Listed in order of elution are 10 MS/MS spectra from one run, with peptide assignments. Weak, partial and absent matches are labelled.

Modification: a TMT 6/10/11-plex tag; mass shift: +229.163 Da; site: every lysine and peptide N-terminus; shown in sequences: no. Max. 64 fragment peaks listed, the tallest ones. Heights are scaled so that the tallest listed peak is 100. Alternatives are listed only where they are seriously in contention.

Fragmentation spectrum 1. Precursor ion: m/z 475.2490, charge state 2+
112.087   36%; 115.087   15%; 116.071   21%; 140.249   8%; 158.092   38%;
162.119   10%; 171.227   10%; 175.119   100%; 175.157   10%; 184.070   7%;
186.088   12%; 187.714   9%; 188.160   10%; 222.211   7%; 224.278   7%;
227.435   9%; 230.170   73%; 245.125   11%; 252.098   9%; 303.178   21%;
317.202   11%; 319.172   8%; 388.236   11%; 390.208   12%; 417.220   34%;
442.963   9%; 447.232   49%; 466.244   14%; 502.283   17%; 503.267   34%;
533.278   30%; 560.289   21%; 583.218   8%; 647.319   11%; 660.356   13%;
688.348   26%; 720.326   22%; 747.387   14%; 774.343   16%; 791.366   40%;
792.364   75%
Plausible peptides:
1. ASDGQSR (60%)
What each peak is: imm(R-17) = 112.09, y1-17 = 158.09, y1 = 175.12, cleaved tag = 230.17, y2-17 = 245.13, b2 = 388.24, y3 = 390.21, y4 = 447.23, parent-18^2 = 466.24, b3 = 503.27, b4 = 560.29, a5 = 660.36, b5 = 688.35

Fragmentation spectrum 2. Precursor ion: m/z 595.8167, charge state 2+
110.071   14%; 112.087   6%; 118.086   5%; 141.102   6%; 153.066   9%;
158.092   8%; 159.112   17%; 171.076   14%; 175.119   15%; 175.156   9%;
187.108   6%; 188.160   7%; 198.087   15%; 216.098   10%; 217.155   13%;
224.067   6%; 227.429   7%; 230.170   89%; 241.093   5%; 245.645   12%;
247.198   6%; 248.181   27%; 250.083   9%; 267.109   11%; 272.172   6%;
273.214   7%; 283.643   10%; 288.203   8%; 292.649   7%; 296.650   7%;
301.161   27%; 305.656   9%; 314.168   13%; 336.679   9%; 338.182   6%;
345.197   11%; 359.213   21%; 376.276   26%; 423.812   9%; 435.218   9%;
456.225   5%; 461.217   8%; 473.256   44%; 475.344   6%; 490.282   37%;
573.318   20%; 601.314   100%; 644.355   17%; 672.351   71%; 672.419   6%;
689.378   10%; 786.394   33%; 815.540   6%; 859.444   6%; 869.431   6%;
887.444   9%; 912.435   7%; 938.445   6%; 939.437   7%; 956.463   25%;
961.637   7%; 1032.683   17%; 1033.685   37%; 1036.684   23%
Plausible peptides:
1. ENQANTSVV (99%)
Precursor error: +3.9 ppm
Cleavages seen: 8 of 8
Protein's organism: Homo sapiens
Order not shown by the fragments: none
What each peak is: y1 = 118.09, y2 = 217.16, cleaved tag = 230.17, b1 = 359.21, b2-17 = 456.23, b2 = 473.26, a3 = 573.32, b3 = 601.31, a4 = 644.36, b4 = 672.35, b5 = 786.39, a6 = 859.44, b6-18 = 869.43, b6 = 887.44, b7-18 = 956.46

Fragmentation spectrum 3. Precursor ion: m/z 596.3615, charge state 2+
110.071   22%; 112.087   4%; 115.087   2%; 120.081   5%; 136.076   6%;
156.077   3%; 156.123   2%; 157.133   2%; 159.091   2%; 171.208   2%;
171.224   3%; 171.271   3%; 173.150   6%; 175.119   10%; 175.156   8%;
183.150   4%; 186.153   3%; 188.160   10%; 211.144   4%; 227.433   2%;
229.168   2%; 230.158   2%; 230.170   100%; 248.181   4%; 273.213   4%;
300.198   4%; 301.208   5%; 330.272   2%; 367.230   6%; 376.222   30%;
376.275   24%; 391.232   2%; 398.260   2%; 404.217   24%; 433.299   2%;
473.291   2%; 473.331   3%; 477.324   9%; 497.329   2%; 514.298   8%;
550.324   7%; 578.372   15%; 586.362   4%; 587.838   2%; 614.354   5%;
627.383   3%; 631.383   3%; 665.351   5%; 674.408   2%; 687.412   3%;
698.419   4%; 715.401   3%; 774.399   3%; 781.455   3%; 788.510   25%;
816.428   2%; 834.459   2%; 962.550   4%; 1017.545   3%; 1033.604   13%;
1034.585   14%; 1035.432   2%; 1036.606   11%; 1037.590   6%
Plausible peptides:
1. AQNATTK (40%)
What each peak is: cleaved tag = 230.17, a1 = 273.21, b1 = 301.21, y1 = 376.28, y2 = 477.32, y3 = 578.37, parent-17^2 = 587.84, b4 = 614.35, b5 = 715.40, b6 = 816.43

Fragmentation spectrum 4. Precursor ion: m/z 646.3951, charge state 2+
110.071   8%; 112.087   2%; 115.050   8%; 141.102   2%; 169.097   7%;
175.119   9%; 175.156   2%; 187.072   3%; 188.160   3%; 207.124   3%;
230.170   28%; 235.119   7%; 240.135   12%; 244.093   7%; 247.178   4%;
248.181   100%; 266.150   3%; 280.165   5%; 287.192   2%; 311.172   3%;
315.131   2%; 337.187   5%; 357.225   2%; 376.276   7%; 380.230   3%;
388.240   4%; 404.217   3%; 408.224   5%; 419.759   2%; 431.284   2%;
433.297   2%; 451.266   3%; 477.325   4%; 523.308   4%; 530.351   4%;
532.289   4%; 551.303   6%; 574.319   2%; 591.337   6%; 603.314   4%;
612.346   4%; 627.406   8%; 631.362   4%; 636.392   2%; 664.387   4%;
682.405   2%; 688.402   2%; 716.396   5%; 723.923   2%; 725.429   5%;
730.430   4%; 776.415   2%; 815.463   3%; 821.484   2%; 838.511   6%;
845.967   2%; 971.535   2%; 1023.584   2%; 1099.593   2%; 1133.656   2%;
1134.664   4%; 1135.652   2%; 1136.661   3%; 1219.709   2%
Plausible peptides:
1. GTYIPPGK selected as M+1 (90%)
Cleavages seen: 7 of 7
Order not shown by the fragments: none
What each peak is: cleaved tag = 230.17, b1 = 287.19, y1 = 376.28, b2 = 388.24, y2 = 433.30, a3 = 523.31, y3 = 530.35, b3 = 551.30, y4 = 627.41, a4 = 636.39, b4 = 664.39

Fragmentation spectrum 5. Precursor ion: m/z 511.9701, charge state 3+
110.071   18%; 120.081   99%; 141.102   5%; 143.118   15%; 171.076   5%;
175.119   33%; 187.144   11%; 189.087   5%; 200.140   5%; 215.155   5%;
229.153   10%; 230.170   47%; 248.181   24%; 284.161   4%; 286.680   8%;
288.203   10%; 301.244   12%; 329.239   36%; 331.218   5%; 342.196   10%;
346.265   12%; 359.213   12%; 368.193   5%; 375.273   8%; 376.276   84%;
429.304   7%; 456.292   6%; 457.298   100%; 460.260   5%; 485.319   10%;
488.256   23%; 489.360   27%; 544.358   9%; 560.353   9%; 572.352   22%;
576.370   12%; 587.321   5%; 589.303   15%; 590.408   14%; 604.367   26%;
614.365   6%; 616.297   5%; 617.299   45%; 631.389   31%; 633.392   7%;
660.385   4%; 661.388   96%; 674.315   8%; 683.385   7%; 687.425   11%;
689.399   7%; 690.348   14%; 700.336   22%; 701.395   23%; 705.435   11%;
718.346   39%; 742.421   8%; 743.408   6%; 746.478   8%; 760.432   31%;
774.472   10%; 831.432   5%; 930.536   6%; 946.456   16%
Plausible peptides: none found

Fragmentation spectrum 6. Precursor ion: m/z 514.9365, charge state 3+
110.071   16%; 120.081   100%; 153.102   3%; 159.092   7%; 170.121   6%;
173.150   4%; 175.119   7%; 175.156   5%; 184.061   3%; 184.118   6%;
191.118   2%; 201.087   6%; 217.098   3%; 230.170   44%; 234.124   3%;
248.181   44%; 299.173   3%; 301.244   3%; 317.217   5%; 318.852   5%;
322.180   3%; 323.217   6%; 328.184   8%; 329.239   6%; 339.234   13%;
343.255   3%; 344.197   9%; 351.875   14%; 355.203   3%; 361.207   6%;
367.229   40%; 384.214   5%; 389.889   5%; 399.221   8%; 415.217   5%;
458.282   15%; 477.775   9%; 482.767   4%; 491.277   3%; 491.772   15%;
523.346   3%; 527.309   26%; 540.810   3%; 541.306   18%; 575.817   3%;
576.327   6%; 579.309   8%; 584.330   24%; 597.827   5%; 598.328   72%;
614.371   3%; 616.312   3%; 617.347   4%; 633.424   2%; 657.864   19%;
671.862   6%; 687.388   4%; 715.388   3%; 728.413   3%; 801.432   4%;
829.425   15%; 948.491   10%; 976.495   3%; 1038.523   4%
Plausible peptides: no confident match

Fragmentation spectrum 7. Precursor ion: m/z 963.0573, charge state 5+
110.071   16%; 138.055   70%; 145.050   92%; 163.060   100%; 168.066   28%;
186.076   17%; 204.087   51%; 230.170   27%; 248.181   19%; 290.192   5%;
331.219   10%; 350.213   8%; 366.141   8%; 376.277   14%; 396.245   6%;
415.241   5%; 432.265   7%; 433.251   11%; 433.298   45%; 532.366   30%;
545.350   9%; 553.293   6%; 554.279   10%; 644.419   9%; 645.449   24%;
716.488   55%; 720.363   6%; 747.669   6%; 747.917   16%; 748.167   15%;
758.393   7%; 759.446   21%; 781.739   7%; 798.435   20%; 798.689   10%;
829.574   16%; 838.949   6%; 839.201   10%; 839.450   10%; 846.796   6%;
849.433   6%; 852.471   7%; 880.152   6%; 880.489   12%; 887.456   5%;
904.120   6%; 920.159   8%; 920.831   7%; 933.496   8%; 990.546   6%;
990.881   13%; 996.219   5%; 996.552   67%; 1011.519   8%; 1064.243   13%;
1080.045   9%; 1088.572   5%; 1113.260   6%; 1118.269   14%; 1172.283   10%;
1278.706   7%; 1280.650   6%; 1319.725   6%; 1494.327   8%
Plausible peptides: not identified

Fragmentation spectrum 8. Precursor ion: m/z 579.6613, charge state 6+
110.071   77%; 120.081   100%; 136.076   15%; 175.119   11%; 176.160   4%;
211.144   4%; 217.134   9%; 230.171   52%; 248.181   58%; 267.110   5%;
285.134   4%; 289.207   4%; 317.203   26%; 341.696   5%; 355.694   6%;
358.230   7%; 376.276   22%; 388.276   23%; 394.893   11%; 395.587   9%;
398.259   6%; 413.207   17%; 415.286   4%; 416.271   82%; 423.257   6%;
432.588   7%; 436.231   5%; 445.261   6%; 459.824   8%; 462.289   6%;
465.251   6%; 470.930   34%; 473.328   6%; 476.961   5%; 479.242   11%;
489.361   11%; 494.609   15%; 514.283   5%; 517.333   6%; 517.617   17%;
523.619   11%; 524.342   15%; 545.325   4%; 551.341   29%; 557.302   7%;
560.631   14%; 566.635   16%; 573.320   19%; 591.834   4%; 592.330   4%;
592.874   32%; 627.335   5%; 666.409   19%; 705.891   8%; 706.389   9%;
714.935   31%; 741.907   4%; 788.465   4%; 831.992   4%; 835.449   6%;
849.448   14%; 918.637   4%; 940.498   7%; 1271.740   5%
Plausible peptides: unknown

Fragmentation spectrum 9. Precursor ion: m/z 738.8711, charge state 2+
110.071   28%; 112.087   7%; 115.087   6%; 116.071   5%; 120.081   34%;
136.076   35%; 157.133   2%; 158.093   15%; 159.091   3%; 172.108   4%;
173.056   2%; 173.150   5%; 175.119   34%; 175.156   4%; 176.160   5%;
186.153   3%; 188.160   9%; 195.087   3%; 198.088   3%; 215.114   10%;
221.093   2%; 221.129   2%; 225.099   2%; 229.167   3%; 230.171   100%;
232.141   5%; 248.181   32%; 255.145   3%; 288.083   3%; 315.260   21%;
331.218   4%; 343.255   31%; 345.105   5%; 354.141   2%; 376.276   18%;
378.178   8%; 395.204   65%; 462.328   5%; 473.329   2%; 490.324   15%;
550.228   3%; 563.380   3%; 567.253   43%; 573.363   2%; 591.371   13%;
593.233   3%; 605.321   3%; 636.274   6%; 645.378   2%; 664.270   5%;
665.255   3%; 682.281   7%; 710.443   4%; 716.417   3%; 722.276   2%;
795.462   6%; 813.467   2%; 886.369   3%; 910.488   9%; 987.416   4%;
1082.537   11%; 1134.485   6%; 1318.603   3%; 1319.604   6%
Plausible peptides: no reliable match

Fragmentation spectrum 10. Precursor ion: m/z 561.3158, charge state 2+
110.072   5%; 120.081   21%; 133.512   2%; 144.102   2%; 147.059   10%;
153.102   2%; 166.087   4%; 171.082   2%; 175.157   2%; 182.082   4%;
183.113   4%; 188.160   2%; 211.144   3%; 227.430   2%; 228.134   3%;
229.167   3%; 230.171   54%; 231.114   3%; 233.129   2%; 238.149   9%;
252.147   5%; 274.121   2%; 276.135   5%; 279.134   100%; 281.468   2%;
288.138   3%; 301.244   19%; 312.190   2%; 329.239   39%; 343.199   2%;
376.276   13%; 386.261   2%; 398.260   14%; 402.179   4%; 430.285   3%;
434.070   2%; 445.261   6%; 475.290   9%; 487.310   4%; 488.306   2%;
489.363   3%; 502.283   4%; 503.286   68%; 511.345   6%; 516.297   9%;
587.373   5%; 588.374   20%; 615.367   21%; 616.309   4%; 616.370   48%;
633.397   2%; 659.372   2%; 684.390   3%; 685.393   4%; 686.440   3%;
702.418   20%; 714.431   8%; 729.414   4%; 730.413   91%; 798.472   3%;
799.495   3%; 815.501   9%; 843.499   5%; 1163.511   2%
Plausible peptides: unassigned

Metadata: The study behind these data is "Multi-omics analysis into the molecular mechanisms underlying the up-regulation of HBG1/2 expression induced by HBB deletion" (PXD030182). The sample was prepared from Homo sapiens. The study asks how homozygous knockout of HBB in the human erythroid progenitor cell line HUDEP2 leads to up-regulation of HBG1/2 (fetal globin). Wild-type and HBB-knockout cells (three biological replicates each) were compared by ATAC-seq, RNA-seq, TMT-labelled proteomics and TiO2-enriched phosphoproteomics. FASP trypsin digestion, 6-plex TMT labelling, HPLC peptide fractionation, TiO2 phosphopeptide enrichment; nano-LC (EASY-nLC 1000) C18 gradient with formic acid/acetonitrile, Orbitrap Exploris 480, DDA top-15 HCD. Experimental condition: strain: HUDEP2; material: cells; mixed conditions: wild type and HBB knockout. Digested with trypsin. Precursor fragmentation: HCD.